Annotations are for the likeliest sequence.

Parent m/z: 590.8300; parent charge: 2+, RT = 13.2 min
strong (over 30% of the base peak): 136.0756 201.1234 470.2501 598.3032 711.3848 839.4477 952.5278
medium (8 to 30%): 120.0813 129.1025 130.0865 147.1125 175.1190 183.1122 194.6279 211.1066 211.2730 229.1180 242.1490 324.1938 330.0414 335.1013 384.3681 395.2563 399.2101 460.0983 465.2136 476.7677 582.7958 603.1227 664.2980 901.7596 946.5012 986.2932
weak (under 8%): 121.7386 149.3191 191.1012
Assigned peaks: y1 175.1190, a2 201.1234, b2-H2O 211.1066, b2 229.1180, int(LQ) 242.1490, b3-H2O 324.1938, y3 399.2101, y4 470.2501, y8++ 476.7677, y5 598.3032, y6 711.3848, y7 839.4477, y8 952.5278
Candidate peptides:
- Q[Deamidated]VLQLQASHR - 0.80
- QVLQLQASHR selected as M+1 - 0.10
Neutral mass: 1179.645 Da

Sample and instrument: Sample: Homo sapiens. Recorded for this sample: run type: fraction series; strain: HEK293; material: cells; fraction: 18. Peptides were generated by digestion with trypsin. MS2 fragmentation method: HCD.